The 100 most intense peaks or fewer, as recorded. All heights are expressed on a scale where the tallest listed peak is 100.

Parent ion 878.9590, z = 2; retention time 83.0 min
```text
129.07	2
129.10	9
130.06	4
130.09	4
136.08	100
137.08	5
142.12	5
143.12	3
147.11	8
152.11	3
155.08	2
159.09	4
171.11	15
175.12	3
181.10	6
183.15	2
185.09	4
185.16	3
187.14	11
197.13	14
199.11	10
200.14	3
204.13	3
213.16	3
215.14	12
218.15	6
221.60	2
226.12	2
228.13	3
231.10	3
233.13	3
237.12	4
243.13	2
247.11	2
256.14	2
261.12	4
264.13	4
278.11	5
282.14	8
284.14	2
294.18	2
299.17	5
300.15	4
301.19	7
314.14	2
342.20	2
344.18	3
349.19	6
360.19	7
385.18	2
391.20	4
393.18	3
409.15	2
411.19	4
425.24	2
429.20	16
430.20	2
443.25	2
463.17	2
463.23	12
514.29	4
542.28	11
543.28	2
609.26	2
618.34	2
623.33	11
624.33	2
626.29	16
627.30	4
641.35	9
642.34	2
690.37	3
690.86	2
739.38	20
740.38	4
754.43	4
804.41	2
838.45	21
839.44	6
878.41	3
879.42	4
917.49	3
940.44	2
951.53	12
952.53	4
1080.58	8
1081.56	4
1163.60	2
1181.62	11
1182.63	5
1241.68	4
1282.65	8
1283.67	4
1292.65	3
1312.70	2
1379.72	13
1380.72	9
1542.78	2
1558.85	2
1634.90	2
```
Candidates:
* LTYPTTEIVLYNMAK (confidence 0.99)
Modified residues: none
Precursor error: -4.7 ppm
Bond coverage: 13 of 14
Taxon: Nitrospira moscoviensis
Peak annotations: 129.10 = y1-H2O, 130.09 = y1-NH3, 136.08 = Y immonium, 137.08 = Y immonium M+1, 147.11 = y1, 171.11 = internal-PT-CO, 181.10 = internal-PT-H2O, 185.16 = internal-IV-CO, 187.14 = a2, 197.13 = b2-H2O, 199.11 = internal-PT, 200.14 = y2-H2O, 213.16 = internal-IV, 215.14 = b2, 218.15 = y2, 231.10 = internal-TE, 233.13 = internal-YP-CO, 243.13 = internal-EI, 261.12 = internal-YP, 278.11 = internal-YN, 282.14 = internal-PTT-H2O, 300.15 = internal-PTT, 342.20 = internal-EIV, 344.18 = internal-TEI, 349.19 = y3, 360.19 = b3-H2O, 391.20 = internal-LYN, 409.15 = internal-YNM, 429.20 = internal-PTTE, 430.20 = internal-PTTE M+1, 443.25 = internal-TEIV, 463.23 = y4, 542.28 = internal-PTTEI, 543.28 = internal-PTTEI M+1, 609.26 = y5-NH3, 626.29 = y5, 627.30 = y5 M+1, 641.35 = internal-PTTEIV, 690.37 = y12²⁺, 690.86 = y12²⁺ M+1, 739.38 = y6, 740.38 = y6 M+1, 838.45 = y7, 839.44 = y7 M+1, 951.53 = y8, 952.53 = y8 M+1, 1080.58 = y9, 1163.60 = y10-H2O, 1181.62 = y10, 1182.63 = y10 M+1, 1282.65 = y11, 1379.72 = y12, 1380.72 = y12 M+1, 1542.78 = y13

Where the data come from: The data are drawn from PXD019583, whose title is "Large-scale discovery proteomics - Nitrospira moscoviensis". Source organism: Nitrospira moscoviensis. The proteins had been digested by trypsin. Run on Q Exactive.